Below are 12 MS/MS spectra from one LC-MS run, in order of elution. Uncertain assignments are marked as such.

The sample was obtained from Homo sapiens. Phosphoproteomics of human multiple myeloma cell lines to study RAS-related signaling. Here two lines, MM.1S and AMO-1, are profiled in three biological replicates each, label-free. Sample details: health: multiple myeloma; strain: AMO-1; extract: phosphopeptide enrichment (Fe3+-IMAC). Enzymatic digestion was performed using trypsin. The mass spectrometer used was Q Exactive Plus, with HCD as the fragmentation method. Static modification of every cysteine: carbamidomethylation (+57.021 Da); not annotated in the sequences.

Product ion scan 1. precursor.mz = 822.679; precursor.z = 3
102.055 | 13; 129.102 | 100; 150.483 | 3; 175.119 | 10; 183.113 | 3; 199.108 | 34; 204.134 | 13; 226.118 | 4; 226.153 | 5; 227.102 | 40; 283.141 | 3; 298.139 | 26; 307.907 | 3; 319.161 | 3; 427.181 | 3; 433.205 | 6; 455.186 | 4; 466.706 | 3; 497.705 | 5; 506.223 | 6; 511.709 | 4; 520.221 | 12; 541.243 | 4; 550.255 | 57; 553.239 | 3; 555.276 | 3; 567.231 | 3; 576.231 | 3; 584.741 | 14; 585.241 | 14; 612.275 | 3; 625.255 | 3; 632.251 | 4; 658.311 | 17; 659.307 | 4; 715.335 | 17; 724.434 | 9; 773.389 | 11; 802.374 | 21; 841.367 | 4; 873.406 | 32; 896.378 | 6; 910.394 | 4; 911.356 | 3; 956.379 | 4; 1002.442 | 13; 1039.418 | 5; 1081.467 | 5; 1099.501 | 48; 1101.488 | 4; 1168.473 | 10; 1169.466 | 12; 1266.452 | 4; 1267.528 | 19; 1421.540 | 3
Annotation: 204.13 (y2 +GK), 319.16 (y3 +D), 433.21 (y4 +N), 658.31 (y6 +PQ), 715.34 (y7 +G), 802.37 (y8 +S), 873.41 (y9 +A), 1002.44 (y10 +E), 1099.50 (y11 +P), 550.26 (y11²⁺), 1168.47 (y22²⁺), 226.15 (b2 +KP), 555.28 (b5 +AEE), 841.37 (b8 +GND), 1266.45 (b11 +S[+79.9663]EE), 129.10 (y1-H2O), 541.24 (y11-H2O²⁺), 298.14 (b6-NH3²⁺), 910.39 (b9-H3PO4), 520.22 (b10-H3PO4²⁺), 584.74 (b11-H3PO4²⁺), 199.11 (int(PE-CO)), 226.12 (int(PQ)), 227.10 (int(PE)), 283.14 (int(GPQ)), 427.18 (int(PAEE)), 455.19 (int(PQND)), 102.06 (imm E), 585.24 (b11-H3PO4²⁺ isotope)
Sequence: KPAEEGNDS[+79.9663]EEVPEASGPQNDGK via the M+2 peak (prob. 0.99)
Source protein: Protein SSX2 (SSX2, Q16385)
Protein's organism: Homo sapiens
Precursor neutral mass: 2465.015 Da (M+2 peak)
Stretches of unproven order: A3-E5, G6-D8, S9-E11, P18-Q19, G22-K23

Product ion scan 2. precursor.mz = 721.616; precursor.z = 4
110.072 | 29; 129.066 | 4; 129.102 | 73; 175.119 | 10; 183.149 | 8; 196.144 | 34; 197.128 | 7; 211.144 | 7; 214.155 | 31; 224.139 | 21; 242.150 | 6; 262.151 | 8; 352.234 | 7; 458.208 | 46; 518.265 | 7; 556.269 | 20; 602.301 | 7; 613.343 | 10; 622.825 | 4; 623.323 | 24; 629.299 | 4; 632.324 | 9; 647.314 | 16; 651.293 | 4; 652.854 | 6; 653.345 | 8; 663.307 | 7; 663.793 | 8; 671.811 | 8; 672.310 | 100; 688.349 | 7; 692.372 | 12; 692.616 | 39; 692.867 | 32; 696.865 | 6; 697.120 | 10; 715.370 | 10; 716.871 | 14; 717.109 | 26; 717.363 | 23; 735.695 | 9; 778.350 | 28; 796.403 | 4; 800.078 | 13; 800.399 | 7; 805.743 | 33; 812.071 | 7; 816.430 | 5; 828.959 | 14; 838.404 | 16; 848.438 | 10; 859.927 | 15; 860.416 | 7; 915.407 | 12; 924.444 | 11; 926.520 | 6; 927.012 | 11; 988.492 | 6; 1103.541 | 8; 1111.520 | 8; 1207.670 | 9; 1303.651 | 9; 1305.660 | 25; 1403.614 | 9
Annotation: 175.12 (y1 +R), 262.15 (y2 +S), 518.27 (y4 +QQ), 647.31 (y5 +E), 778.35 (y6 +M), 915.41 (y7 +H), 458.21 (y7²⁺), 1111.52 (y9 +PV), 556.27 (y9²⁺), 838.40 (y21³⁺), 242.15 (b2 +QI), 629.30 (y5-H2O), 859.93 (y15-H3PO4²⁺), 924.44 (y16-H3PO4²⁺), 988.49 (y17-H3PO4²⁺), 224.14 (b2-H2O), 352.23 (b3-H2O), 1305.66 (b23-H3PO4²⁺), 214.16 (a2), 696.87 (p-H3PO4⁴⁺), 717.11 (p-NH3⁴⁺), 110.07 (imm H), 697.12 (p-H3PO4⁴⁺ isotope), 717.36 (p-NH3⁴⁺ isotope)
Sequence: QIKPLTQKEPVRADS[+79.9663]PVHMEQQSR via the M+1 peak (prob. 0.99)
Source protein: Mediator of RNA polymerase II transcription subunit 26 (MED26, O95402)
Protein's organism: Homo sapiens
Precursor neutral mass: 2882.435 Da (M+1 peak)
Stretches of unproven order: Q1-I2, P4-S15, P16-V17

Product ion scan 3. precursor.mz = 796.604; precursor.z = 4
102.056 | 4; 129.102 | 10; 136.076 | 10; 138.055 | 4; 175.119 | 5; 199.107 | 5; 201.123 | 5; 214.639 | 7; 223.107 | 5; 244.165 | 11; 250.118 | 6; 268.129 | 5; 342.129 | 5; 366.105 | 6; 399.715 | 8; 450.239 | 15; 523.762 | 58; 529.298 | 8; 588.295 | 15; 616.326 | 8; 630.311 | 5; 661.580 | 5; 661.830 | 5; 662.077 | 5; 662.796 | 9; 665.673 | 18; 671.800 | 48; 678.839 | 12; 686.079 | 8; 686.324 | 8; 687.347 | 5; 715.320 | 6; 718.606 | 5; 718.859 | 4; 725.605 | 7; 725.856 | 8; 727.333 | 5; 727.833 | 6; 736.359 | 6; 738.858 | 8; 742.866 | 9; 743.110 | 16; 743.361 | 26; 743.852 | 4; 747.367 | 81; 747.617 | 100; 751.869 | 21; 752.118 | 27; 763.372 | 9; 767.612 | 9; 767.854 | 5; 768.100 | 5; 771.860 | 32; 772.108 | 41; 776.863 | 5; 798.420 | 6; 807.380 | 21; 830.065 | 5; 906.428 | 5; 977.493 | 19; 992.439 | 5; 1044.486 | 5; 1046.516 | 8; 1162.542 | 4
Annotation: 175.12 (y1 +R), 214.64 (y3²⁺ +RP), 798.42 (y7), 399.72 (y7²⁺), 450.24 (y8²⁺ +T), 588.30 (y10²⁺ +FE), 807.38 (y14²⁺), 665.67 (y17³⁺ +PKR), 201.12 (a2), 771.86 (p-H3PO4⁴⁺), 102.06 (imm E), 772.11 (p-H3PO4⁴⁺ isotope)
Sequence: DLDRPES[+79.9663]QS[+79.9663]PKRPPEDFETPSGERPR via the M+1 peak (prob. 0.85)
Source protein: General transcription factor 3C polypeptide 2 (GTF3C2, Q8WUA4)
Protein's organism: Homo sapiens
Precursor neutral mass: 3182.387 Da (M+1 peak)
Stretches of unproven order: D1-S9, P10-R12, P13-D16, F17-E18, P20-E23, R24-P25

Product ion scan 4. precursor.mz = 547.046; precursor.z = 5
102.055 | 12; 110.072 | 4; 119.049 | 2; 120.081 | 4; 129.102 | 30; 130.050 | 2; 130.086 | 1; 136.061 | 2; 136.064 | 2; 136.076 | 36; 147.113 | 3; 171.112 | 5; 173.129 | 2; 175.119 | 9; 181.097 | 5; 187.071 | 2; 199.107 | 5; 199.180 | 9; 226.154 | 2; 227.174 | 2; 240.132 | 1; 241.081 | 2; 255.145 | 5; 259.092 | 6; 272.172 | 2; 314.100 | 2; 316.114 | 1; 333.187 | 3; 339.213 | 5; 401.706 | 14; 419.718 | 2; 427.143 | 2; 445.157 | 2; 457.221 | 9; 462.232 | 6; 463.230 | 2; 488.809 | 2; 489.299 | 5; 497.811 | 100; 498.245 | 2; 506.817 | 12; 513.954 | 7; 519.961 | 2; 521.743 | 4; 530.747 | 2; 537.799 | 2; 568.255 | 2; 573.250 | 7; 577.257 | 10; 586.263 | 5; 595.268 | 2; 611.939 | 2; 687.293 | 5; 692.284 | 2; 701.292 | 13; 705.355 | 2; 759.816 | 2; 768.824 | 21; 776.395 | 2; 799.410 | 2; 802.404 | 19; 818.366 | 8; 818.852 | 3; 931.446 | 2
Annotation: 175.12 (y1 +R), 333.19 (y3 +SA), 462.23 (y4 +E), 577.26 (y5 +D), 705.36 (y6 +K), 802.40 (y7 +P), 401.71 (y7²⁺), 931.45 (y8 +E), 530.75 (y9²⁺ +E), 595.27 (y10²⁺ +E), 227.17 (b2 +LL), 799.41 (b7), 457.22 (y8-H2O²⁺), 521.74 (y9-H2O²⁺), 586.26 (y10-H2O²⁺), 687.29 (y12-H3PO4²⁺), 768.82 (y13-H3PO4²⁺), 818.37 (y14-H3PO4²⁺), 199.18 (a2), 316.11 (int(EGE)), 445.16 (int(EGEE)), 102.06 (imm E), 136.08 (imm Y)
Sequence: LLKEGEEPTVYS[+79.9663]DEEEPKDESAR via the M+1 peak (prob. 0.99)
Source protein: Membrane-associated progesterone receptor component 1 (PGRMC1, O00264)
Protein's organism: Homo sapiens
Precursor neutral mass: 2730.194 Da (M+1 peak)
Stretches of unproven order: K3-E7, P8-D13, S21-A22

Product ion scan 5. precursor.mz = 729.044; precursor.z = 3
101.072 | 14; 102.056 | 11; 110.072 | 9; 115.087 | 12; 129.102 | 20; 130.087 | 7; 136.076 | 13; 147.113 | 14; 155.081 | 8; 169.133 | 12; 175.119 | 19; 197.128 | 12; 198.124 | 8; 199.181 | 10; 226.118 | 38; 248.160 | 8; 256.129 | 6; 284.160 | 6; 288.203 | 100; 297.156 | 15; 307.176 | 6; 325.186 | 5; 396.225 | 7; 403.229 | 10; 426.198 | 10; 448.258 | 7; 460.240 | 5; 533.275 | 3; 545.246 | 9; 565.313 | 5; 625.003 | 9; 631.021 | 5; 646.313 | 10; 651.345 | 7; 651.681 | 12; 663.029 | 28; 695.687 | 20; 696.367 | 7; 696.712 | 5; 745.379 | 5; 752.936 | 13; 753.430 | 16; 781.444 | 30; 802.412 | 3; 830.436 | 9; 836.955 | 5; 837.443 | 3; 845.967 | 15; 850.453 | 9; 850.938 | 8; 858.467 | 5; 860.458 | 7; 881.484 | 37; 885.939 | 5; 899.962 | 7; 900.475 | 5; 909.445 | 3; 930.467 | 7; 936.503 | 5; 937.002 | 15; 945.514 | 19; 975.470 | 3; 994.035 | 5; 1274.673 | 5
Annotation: 175.12 (y1 +R), 288.20 (y2 +L), 403.23 (y3 +D), 646.31 (y6 +GAD), 745.38 (y7 +V), 858.47 (y8 +L), 830.44 (y15²⁺), 930.47 (y17²⁺ +AE), 695.69 (y19³⁺ +PQ), 197.13 (b2 +VP), 325.19 (b3 +Q), 396.23 (b4 +A), 752.94 (y14-H3PO4²⁺), 781.44 (y15-H3PO4²⁺), 845.97 (y16-H3PO4²⁺), 885.94 (y16-H2O²⁺), 881.48 (y17-H3PO4²⁺), 945.51 (y18-H3PO4²⁺), 994.04 (y19-H3PO4²⁺), 307.18 (b3-H2O), 169.13 (a2), 155.08 (int(GP)), 198.12 (int(PQ-CO)), 226.12 (int(PQ)), 297.16 (int(PQA)), 426.20 (int(PQAE)), 101.07 (imm Q), 102.06 (imm E)
Sequence: VPQAEGPPKRVS[+79.9663]LVGADDLR via the M+1 peak (prob. 0.99)
Source protein: Protein scribble homolog (SCRIB, Q14160)
Protein's organism: Homo sapiens
Precursor neutral mass: 2184.110 Da (M+1 peak)
Stretches of unproven order: G6-S12, G15-D17

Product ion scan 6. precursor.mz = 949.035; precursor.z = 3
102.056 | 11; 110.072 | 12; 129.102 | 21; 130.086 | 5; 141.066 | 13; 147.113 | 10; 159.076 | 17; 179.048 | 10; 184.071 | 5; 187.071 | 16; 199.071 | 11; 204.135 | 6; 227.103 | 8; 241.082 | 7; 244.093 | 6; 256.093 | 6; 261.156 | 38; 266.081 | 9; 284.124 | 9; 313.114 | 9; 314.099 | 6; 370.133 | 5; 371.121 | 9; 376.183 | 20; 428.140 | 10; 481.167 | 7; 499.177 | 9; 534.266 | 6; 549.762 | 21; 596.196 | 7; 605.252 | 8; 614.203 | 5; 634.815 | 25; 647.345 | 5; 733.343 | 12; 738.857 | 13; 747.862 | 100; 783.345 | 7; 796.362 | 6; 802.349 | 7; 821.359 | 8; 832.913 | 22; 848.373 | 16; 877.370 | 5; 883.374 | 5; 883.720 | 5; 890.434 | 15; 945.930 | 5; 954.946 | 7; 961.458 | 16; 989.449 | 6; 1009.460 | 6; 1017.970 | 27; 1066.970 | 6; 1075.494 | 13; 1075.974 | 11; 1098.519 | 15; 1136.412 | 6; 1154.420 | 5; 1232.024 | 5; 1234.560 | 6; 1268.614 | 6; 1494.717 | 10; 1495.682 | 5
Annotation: 147.11 (y1 +K), 204.14 (y2 +G), 261.16 (y3 +G), 376.18 (y4 +D), 605.25 (y6 +ND), 733.34 (y7 +K), 848.37 (y8 +D), 961.46 (y9 +L), 1098.52 (y10 +H), 549.76 (y10²⁺), 1268.61 (y12 +GI), 634.82 (y12²⁺), 1494.72 (y14 +PE), 747.86 (y14²⁺), 832.91 (y16²⁺ +GL), 890.43 (y17²⁺ +D), 954.95 (y18²⁺ +E), 1066.97 (y20²⁺ +GS[+79.9663]), 187.07 (b2 +GE), 244.09 (b3 +G), 129.10 (y1-H2O), 130.09 (y1-NH3), 738.86 (y14-H2O²⁺), 1017.97 (y20-H3PO4²⁺), 1075.49 (y21-H3PO4²⁺), 370.13 (b5-H3PO4), 499.18 (b6-H3PO4), 614.20 (b7-H3PO4), 159.08 (a2), 227.10 (int(PE)), 284.12 (int(PEG)), 534.27 (int(PEGIH)), 102.06 (imm E), 110.07 (imm H)
Sequence: GEGGS[+79.9663]EDGS[+79.9663]EDGLPEGIHLDKNDDGGK via the M+1 peak (prob. 0.99)
Source protein: Zinc finger protein 217 (ZNF217, O75362)
Protein's organism: Homo sapiens
Precursor neutral mass: 2844.083 Da (M+1 peak)
Stretches of unproven order: G1-E2, G4-D7, G8-S9, G12-L13, P14-E15, G16-I17, N22-D23

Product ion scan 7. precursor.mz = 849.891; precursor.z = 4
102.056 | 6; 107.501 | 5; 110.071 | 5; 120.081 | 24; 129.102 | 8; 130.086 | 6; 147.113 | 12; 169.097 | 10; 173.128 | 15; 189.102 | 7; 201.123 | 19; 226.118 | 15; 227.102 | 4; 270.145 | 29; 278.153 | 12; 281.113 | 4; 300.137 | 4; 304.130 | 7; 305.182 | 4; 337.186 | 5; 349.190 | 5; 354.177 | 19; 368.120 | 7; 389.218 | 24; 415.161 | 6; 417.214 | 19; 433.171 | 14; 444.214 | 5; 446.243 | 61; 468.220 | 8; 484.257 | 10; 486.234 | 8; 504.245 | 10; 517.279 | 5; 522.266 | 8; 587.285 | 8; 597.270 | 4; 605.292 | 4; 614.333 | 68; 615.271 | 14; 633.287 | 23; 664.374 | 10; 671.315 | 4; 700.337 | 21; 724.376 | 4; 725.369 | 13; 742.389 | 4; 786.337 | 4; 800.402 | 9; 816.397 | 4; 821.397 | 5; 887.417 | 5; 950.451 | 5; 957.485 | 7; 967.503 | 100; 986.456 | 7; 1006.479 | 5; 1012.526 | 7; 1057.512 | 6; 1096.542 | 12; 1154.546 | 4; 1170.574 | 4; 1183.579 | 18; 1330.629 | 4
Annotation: 147.11 (y1 +K), 305.18 (y3 +GT), 605.29 (y6 +NAD), 887.42 (y9 +PNA), 444.21 (y9²⁺), 129.10 (y1-H2O), 130.09 (y1-NH3), 1170.57 (b26-H3PO4²⁺)
Sequence: MGGTDAVITNVSGSVSSAGRPASAS[+79.9663]PAPNANADGTK via the M+1 peak (prob. 0.25) or MGGTDAVITN[+0.9840]VSGSVSSAGRPAS[+79.9663]ASPAPNANADGTK (prob. 0.10)
Precursor neutral mass: 3395.535 Da (M+1 peak)

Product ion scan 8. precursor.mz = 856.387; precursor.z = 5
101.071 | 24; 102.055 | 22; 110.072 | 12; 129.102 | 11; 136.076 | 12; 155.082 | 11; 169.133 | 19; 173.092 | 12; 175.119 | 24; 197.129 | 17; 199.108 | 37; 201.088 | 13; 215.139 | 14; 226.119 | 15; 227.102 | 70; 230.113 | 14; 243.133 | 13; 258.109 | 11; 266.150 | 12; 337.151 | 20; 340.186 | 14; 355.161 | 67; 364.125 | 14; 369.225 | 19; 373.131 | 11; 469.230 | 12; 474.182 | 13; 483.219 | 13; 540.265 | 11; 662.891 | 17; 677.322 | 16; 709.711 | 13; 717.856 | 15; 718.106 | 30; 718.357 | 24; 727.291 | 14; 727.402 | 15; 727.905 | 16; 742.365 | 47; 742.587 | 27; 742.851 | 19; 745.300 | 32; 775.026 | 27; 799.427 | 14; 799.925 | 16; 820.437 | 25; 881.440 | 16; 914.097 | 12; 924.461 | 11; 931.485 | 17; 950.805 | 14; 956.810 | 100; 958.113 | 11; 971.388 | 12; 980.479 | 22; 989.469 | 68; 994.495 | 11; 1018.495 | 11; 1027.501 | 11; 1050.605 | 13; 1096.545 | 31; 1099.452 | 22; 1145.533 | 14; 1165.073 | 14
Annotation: 175.12 (y1 +R), 662.89 (y11²⁺), 727.40 (y12²⁺ +E), 820.44 (y14²⁺ +GE), 1145.53 (y29³⁺), 201.09 (b2 +EA), 745.30 (b7), 971.39 (b9 +PE), 1099.45 (b10 +Q), 355.16 (b4-H2O), 483.22 (b5-H2O), 727.29 (b7-H2O), 102.06 (a1), 173.09 (a2), 340.19 (int(LPE)), 469.23 (int(PELE)), 474.18 (int(TQED)), 540.27 (int(PELEA)), 677.32 (int(PELEAH)), 101.07 (imm Q), 110.07 (imm H), 727.91 (y12²⁺ isotope)
Sequence: EAATQEDPEQLPELEAHGVS[+79.9663]ES[+79.9663]EGEERPVAEEEILLR via the M+2 peak (prob. 0.85)
Source protein: U3 small nucleolar RNA-associated protein 14 homolog A (UTP14A, Q9BVJ6)
Protein's organism: Homo sapiens
Precursor neutral mass: 4276.899 Da (M+2 peak)
Stretches of unproven order: E1-A2, A3-D7, L11-E23, G24-E25, R27-L36

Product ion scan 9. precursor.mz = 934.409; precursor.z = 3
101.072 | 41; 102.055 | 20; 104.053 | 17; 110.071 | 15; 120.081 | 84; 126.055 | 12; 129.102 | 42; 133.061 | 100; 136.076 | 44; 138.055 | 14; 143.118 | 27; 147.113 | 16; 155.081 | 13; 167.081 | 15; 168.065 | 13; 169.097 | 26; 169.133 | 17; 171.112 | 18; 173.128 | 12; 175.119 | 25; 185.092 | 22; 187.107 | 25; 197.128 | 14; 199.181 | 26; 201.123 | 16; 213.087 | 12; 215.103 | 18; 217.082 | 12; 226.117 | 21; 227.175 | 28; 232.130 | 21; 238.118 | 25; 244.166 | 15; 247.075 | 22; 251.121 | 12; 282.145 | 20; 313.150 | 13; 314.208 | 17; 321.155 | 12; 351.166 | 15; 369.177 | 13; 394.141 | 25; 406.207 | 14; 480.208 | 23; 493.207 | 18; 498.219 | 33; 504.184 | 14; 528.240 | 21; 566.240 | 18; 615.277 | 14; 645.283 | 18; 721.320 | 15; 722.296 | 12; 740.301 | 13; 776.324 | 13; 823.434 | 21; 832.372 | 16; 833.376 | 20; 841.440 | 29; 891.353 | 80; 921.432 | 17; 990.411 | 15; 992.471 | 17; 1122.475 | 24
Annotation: 147.11 (y1 +K), 493.21 (y4 +DCA), 721.32 (y6 +EV), 921.43 (y8 +SL), 992.47 (y9 +A), 129.10 (y1-H2O), 201.12 (y2-NH3), 101.07 (a2), 102.06 (imm E), 136.08 (imm Y)
Sequence: AGGYYLEEDTLSEGS[+79.9663]GVASLEVDCAK via the M+1 peak (prob. 0.20) or AGGYYLEEDTLS[+79.9663]EGSGVASLEVDCAK via the M+1 peak (prob. 0.15) or AGGY[+79.9663]YLEEDTLSEGSGVASLEVDCAK via the M+1 peak (prob. 0.10) or AGGYY[+79.9663]LEEDTLSEGSGVASLEVDCAK via the M+1 peak (prob. 0.05)
These differ only in where the modification sits.
Precursor neutral mass: 2800.205 Da (M+1 peak)

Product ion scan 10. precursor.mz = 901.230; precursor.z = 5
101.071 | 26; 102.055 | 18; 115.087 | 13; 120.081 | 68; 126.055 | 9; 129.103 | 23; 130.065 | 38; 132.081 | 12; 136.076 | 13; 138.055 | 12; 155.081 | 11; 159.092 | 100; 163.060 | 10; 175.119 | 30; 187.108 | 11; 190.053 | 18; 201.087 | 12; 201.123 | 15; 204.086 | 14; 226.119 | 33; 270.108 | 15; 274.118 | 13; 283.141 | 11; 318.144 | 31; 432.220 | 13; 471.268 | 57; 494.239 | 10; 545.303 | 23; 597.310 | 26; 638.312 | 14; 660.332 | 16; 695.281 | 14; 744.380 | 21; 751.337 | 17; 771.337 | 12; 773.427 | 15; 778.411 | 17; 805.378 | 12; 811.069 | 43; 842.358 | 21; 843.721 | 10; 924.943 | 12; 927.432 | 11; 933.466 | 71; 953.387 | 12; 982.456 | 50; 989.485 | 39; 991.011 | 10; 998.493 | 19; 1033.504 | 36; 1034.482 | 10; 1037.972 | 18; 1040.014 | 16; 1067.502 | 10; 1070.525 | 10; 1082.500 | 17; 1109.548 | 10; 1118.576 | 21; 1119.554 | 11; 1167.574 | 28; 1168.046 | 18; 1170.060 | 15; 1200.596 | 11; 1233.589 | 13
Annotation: 175.12 (y1 +R), 471.27 (y4 +PQA), 842.36 (y7 +FGS[+79.9663]), 805.38 (y14²⁺), 982.46 (y17²⁺ +PEQ), 1082.50 (y19²⁺ +AE), 597.31 (y6-H3PO4), 744.38 (y7-H3PO4), 953.39 (y8-NH3), 933.47 (y17-H3PO4²⁺), 1037.97 (y18-H2O²⁺), 1033.50 (y19-H3PO4²⁺), 1170.06 (y21-H3PO4²⁺), 318.14 (b3-H2O), 155.08 (int(GP)), 187.11 (int(VS)), 201.09 (int(AE)), 226.12 (int(PQ)), 274.12 (int(SW)), 283.14 (int(GPQ)), 101.07 (imm Q), 102.06 (imm E), 120.08 (imm F), 159.09 (imm W)
Sequence: STFWGPQPWEGRPPATGLVSWAEPEQRPEASVQFGS[+79.9663]PQAR via the M+1 peak (prob. 0.60)
Precursor neutral mass: 4501.114 Da (M+1 peak)

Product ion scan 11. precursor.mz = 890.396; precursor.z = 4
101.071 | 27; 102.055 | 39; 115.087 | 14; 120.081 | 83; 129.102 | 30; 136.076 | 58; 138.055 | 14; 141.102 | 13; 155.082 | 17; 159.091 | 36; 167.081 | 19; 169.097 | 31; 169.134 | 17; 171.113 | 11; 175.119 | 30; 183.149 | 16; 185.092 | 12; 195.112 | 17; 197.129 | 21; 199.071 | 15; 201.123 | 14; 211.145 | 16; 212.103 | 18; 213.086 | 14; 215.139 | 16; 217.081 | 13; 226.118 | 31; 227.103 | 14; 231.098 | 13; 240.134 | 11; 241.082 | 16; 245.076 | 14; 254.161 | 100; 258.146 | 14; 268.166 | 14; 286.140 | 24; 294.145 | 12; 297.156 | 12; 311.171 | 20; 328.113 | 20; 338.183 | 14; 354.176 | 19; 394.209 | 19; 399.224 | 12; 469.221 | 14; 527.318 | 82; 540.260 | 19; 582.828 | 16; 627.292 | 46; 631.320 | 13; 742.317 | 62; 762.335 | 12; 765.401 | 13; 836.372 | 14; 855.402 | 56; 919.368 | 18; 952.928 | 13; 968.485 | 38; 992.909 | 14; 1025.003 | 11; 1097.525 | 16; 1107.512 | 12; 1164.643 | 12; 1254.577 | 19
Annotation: 175.12 (y1 +R), 338.18 (y2 +Y), 469.22 (y3 +M), 540.26 (y4 +A), 627.29 (y5 +S), 742.32 (y6 +D), 855.40 (y7 +L), 968.49 (y8 +I), 1097.53 (y9 +E), 254.16 (b2 +RP), 762.34 (b14-H3PO4²⁺), 919.37 (b16-H2O²⁺), 952.93 (b17-H3PO4²⁺), 992.91 (b17-H2O²⁺), 101.07 (imm Q), 102.06 (imm E), 120.08 (imm F), 136.08 (imm Y)
Sequence: RPS[+79.9663]QGPPARS[+79.9663]PSQDFSFIEDTEILDSAMYR via the M+1 peak (prob. 0.40) or RPSQGPPARS[+79.9663]PS[+79.9663]QDFSFIEDTEILDSAMYR via the M+1 peak (prob. 0.30) or RPS[+79.9663]QGPPARSPS[+79.9663]QDFSFIEDTEILDSAMYR via the M+1 peak (prob. 0.10) or RPSQGPPARS[+79.9663]PSQDFS[+79.9663]FIEDTEILDSAMYR via the M+1 peak (prob. 0.05)
These differ only in where the modification sits.
Source protein: 182 kDa tankyrase-1-binding protein (TNKS1BP1, Q9C0C2)
Protein's organism: Homo sapiens
Precursor neutral mass: 3557.555 Da (M+1 peak)

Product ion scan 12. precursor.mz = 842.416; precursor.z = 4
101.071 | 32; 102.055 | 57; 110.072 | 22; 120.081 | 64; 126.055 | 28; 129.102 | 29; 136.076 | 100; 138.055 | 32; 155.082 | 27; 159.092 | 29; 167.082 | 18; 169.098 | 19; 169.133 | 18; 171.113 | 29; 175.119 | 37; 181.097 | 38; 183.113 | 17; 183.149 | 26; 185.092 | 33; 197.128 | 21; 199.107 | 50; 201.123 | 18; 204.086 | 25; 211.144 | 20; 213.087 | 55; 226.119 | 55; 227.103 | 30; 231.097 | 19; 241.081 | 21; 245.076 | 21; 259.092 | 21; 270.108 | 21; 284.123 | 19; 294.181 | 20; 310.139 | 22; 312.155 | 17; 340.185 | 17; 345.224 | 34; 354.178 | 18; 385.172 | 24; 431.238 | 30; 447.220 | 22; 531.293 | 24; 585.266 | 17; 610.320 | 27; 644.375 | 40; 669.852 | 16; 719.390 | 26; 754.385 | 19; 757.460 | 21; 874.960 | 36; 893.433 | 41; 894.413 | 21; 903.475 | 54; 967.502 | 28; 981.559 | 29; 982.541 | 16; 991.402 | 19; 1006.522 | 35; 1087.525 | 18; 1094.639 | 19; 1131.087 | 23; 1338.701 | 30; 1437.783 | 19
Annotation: 175.12 (y1 +R), 345.22 (y3 +VA), 531.29 (y5 +AD), 644.38 (y6 +L), 757.46 (y7 +L), 981.56 (y9 +SH), 1094.64 (y10 +I), 1338.70 (y12 +ED), 669.85 (y12²⁺), 1437.78 (y13 +V), 719.39 (y13²⁺), 874.96 (y16²⁺ +PDV), 903.48 (y17²⁺ +G), 967.50 (y19²⁺ +GA), 1131.09 (y22²⁺ +PTE), 754.39 (y22³⁺), 991.40 (b10), 167.08 (b2-H3PO4), 610.32 (b7-H3PO4), 893.43 (b10-H3PO4), 1006.52 (b11-H3PO4), 226.12 (int(AGP)), 270.11 (int(GPD)), 284.12 (int(PGE)), 312.16 (int(PDV)), 340.19 (int(ELP)), 385.17 (int(PTEG)), 102.06 (imm E), 110.07 (imm H)
Sequence: S[+79.9663]PLTAASPGELPTEGAGPDVVEDISHLLADVAR via the M+2 peak (prob. 0.50) or SPLTAAS[+79.9663]PGELPTEGAGPDVVEDISHLLADVAR via the M+2 peak (prob. 0.40) or SPLT[+79.9663]AASPGELPTEGAGPDVVEDISHLLADVAR via the M+2 peak (prob. 0.10)
These differ only in where the modification sits.
Source protein: Rho GTPase-activating protein 45 (ARHGAP45, Q92619)
Protein's organism: Homo sapiens
Precursor neutral mass: 3365.635 Da (M+2 peak)